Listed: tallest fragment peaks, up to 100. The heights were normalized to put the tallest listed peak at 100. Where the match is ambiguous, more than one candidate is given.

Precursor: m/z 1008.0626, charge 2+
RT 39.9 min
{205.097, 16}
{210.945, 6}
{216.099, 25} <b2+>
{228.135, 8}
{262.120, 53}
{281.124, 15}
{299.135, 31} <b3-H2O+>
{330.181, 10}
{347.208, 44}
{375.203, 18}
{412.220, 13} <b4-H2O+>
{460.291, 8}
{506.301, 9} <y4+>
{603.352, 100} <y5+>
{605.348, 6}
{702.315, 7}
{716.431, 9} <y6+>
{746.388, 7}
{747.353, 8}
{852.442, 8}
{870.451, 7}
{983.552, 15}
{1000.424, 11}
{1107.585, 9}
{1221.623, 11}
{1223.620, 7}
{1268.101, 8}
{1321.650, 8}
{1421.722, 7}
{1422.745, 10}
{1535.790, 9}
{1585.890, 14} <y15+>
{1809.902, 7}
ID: NTTLPTDGVSSILIPPYVK (highly likely)
Mods: none | Calculated monoisotopic mass: 2014.0987 Da | Error: +5.9 ppm | Backbone bonds with an ion: 5 of 18 | Measured neutral mass: 2014.111 Da | Residues whose order the peaks leave open: N1-T2, T3-L4, P5-L13, P16-K19

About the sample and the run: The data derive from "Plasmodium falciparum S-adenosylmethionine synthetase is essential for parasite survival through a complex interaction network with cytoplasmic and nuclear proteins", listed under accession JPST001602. Sample conditions: organism: Plasmodium falciparum; strain: NF54; extract: streptavidin pull-down of biotinylated proteins; method: nanoLC-MS/MS Orbitrap Exploris 480 DDA positive mode. Enzyme used for proteolysis: trypsin. MS/MS fragmentation: HCD.